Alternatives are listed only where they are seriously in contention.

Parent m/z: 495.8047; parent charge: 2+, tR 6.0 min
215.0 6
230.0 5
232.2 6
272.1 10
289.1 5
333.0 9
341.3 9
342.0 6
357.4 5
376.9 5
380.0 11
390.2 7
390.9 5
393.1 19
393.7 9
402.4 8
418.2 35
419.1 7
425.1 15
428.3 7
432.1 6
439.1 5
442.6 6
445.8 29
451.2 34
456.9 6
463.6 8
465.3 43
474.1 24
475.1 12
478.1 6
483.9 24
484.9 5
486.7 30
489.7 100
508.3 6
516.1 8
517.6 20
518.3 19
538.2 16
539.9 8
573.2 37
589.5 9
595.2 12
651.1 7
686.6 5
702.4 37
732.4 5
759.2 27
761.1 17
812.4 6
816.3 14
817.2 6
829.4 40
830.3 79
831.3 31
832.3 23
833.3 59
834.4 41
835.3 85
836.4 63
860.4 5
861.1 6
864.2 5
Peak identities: y3 at 289.1, y5++ at 230.0, y6 at 516.1, y7 at 573.2, b1 at 418.2, b4 at 589.5, b5 at 702.4, b6 at 759.2, b7 at 816.3, y2-NH3 at 215.0, y3-NH3 at 272.1, a1 at 390.2, parent-H2O++ at 486.7, b1 iso1 at 419.1, b7 iso1 at 817.2
Candidates, best first:
1. [iTRAQ8plex]-LGGGLGGR | 99%
Modified residues: an iTRAQ 8-plex tag on the N-terminus
Calculated monoisotopic mass: 989.5925 Da
Intensity explained: 20%
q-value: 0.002
Protein match: U1 small nuclear ribonucleoprotein 70 kDa homolog (SNP1, Q00916)
Location: 199-206
Species: Saccharomyces cerevisiae
Order not fixed by the main ion series: none

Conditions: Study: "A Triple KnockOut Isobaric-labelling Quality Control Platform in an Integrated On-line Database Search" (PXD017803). organism=Saccharomyces cerevisiae. The peptides come from proteins digested with trypsin. Which fragmentation method? CID. Fragment m/z values are accurate only to about 0.5.